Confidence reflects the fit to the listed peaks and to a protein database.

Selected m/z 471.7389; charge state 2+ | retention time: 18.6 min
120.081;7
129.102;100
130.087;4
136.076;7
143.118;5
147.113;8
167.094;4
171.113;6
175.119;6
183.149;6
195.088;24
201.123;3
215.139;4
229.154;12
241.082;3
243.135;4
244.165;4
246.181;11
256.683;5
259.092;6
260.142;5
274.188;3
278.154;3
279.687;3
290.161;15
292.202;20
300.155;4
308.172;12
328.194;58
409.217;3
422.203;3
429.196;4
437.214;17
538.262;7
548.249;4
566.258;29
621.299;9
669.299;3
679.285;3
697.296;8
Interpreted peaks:
246.181 → y2
195.088 → b2
308.172 → b3
437.214 → b4
566.258 → b5
697.296 → b6
229.154 → y2-NH3
290.161 → b3-H2O
548.249 → b5-H2O
679.285 → b6-H2O
167.094 → a2
409.217 → a4
538.262 → a5
669.299 → a6
300.155 → int. GLE
429.196 → int. GLEE
Sequence: HGLEEMKV - 99%
Mods: none | Molecular formula: C40H67N11O13S | Theoretical neutral mass: 941.4641 Da | Precursor mass error: -0.9 ppm | Matched intensity: 36% | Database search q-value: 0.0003

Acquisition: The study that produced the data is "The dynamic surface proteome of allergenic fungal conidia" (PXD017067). Sample conditions: organism: Alternaria alternata; material: resting conidia. The sample was digested using trypsin. MS/MS acquired on Q Exactive.